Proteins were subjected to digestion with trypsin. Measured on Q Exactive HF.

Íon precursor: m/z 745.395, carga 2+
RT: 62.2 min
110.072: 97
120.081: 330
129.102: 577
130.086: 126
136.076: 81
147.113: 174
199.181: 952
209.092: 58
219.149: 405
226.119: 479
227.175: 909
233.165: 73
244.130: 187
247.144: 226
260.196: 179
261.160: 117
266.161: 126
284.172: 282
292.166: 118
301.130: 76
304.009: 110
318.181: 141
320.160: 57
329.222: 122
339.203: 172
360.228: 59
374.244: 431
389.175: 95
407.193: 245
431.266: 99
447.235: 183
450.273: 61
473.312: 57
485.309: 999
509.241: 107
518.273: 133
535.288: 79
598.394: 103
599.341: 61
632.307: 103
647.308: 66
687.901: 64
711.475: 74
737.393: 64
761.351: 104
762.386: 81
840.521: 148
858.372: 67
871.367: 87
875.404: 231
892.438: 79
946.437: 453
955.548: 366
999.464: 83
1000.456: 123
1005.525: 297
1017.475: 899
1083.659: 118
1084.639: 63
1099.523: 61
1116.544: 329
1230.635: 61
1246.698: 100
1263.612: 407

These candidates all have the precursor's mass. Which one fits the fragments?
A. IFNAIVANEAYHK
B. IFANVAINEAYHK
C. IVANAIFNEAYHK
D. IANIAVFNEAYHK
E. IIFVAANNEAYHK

IIFVAANNEAYHK, option E. b and y ion matches: 7 for A, 7 for B, 6 for C, 6 for D and 16 for E.

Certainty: secure
Interpreted peaks: 199.181 (a2), 227.175 (b2), 1017.475 (y9), 129.102 (y1-H2O), 946.437 (y8), 374.244 (b3), 1263.612 (y11), 219.149 (internal FV-CO), 120.081 (Imm-F), 1116.544 (y10), 284.172 (y2), 875.404 (y7), 247.144 (internal FV), 447.235 (y3), 147.113 (y1), 318.181 (internal FVA), 518.273 (y4), 130.086 (y1-NH3), 266.161 (y2-H2O), 1000.456 (y9-NH3), 261.160 (internal IF), 509.241 (y9²⁺), 761.351 (y6), 632.307 (y11²⁺), 431.266 (internal IFVA), 110.072 (Imm-H), 999.464 (y9-H2O), 136.076 (Imm-Y), 301.130 (internal YH), 233.165 (internal IF-CO), 858.372 (y7-NH3), 647.308 (y5), 1099.523 (y10-NH3), 360.228 (internal IFV), 473.312 (b4)